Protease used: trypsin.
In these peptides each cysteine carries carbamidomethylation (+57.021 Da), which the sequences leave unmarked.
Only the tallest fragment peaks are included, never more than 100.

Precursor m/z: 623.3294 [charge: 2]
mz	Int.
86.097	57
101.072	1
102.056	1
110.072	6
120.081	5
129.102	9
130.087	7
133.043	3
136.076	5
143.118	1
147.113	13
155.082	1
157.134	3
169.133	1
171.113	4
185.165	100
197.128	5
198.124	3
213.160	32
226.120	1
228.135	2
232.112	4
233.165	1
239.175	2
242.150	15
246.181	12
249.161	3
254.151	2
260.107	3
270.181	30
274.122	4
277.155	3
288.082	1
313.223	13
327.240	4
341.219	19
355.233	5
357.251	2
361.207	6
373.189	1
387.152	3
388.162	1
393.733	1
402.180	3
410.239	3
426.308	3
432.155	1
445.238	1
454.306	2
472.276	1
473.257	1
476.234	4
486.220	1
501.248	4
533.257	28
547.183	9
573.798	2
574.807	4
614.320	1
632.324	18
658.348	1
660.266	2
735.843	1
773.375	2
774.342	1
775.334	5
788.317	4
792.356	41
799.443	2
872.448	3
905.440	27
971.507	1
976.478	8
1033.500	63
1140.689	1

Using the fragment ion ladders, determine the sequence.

The neutral mass is 1244.644 Da for the 2+ precursor at m/z 623.3294.

From the C-terminus, the y series, with water plus one proton (19.018) as its origin:
y1 147.113: +128.095 = K
y2 246.181: +99.068 = V
y3 361.207: +115.026 = D
y4 476.234: +115.027 = D
y5 533.257: +57.023 = G
y6 632.324: +99.067 = V
y7 792.356: +160.032 = C(+57.02)
y8 905.440: +113.084 = L/I
y9 976.478: +71.038 = A
y10 1033.500: +57.022 = G
Delta mass, final y ion to intact peptide (MH+): 212.15 = a gap, perhaps L/I + V

Start at 1.007 (a proton) and follow the b series from the N-terminus:
b2 213.160: +212.153 = a gap, perhaps L/I + V
b3 270.181: +57.021 = G
b4 341.219: +71.038 = A
b5 454.306: +113.087 = L/I

Combined: <212.153>GALCVGDDVK. These steps give only the mass of each gap. L stands for leucine or isoleucine, which have the same mass.

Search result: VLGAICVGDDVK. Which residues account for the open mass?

VL accounts for the 212.153 gap (calc. 212.152).
Calculated mass 1244.643 Da; observed 1244.644 Da.

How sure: near certain
What each peak is:
147.11: y1
246.18: y2
361.21: y3
476.23: y4
533.26: y5
632.32: y6
792.36: y7
905.44: y8
976.48: y9
1033.50: y10
573.80: y11^2+
213.16: b2
270.18: b3
341.22: b4
454.31: b5
129.10: y1-H2O
130.09: y1-NH3
774.34: y7-H2O
775.33: y7-NH3
185.17: a2
313.22: a4
426.31: a5
614.32: parent-H2O^2+
143.12: LG-CO internal
171.11: LG internal
232.11: CV-CO internal
242.15: LGA internal
260.11: CV internal
274.12: IC internal
288.08: GDD internal
355.23: LGAI internal
373.19: ICV internal
387.15: VGDD internal
402.18: GAIC internal
432.16: CVGD internal
86.10: L/I immonium
133.04: C(cam) immonium